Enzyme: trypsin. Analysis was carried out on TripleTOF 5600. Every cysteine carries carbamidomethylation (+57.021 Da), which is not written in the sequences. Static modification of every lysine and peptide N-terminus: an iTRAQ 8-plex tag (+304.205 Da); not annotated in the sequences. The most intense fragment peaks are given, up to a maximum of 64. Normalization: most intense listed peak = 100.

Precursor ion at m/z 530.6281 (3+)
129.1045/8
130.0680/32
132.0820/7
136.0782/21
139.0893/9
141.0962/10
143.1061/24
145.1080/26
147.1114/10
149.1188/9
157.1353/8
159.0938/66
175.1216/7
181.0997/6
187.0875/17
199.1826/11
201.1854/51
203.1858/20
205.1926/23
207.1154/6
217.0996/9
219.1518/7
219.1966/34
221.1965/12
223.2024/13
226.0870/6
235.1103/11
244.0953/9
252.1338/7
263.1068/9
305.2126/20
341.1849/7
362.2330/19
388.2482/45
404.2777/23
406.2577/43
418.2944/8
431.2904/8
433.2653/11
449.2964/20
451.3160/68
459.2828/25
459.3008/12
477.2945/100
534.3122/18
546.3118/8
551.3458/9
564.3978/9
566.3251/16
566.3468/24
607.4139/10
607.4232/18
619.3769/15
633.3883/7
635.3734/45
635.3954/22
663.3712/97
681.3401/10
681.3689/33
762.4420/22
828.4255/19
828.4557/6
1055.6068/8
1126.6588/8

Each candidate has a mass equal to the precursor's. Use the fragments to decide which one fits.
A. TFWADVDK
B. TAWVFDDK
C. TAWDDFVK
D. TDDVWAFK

B, sequence TAWVFDDK.

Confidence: confident
Explained peaks: 451.3160 is y1; 566.3468 is y2; 681.3689 is y3; 341.1849 is y3++; 828.4255 is y4; 406.2577 is b1; 477.2945 is b2; 663.3712 is b3; 762.4420 is b4; 459.2828 is b2-H2O; 449.2964 is a2; 635.3734 is a3; 159.0938 is imm W; 305.2126 is cleaved tag